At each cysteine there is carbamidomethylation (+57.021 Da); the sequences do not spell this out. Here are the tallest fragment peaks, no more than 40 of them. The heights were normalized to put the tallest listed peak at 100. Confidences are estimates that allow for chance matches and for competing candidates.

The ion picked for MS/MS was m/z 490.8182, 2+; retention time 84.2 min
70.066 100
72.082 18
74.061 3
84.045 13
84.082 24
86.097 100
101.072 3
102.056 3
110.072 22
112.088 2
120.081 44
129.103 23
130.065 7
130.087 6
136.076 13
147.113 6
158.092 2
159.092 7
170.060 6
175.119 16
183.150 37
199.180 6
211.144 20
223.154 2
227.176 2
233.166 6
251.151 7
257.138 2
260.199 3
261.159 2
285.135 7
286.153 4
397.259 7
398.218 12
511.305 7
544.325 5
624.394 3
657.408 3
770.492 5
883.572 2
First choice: PLIIFHLK (confident)
Formula: C50H81N11O9 | Calculated mass: 979.6219 Da | Error: -0.0 ppm | Intensity explained: 82% | Cleavages seen: 7 of 7 | Measured neutral mass: 979.622 Da | Cleavage: one end was not made by the enzyme
Matched peaks: immonium P 70.066; immonium K-NH3 84.082; immonium L/I 86.097; immonium H 110.072; immonium F 120.081; y1-H2O 129.103; y1-NH3 130.087; y1 147.113; a2 183.150; internal LI-CO 199.180; b2 211.144; internal HL-CO 223.154; internal LI 227.176; internal IF-CO 233.166; internal HL 251.151; internal FH-CO 257.138; y2 260.199; internal IF 261.159; internal FH 285.135; y3 397.259; internal IFH 398.218; internal IIFH 511.305; y4 544.325; y5 657.408; y6 770.492; y7 883.572

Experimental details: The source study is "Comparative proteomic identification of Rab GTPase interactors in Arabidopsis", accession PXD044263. Organism(s): Arabidopsis thaliana. Sample conditions: strain: Col-0; material: roots; treatment: naphthyl acetic acid; dose: 5 µM; time: 3 days after treatment (17 days growth); medium: 0.3x Murashige and Skoog, 1% sucrose, liquid; extract: anti-GFP co-immunoprecipitation of crosslinked microsomes. Enzymatic digestion was performed using trypsin. Instrument of acquisition: Q Exactive.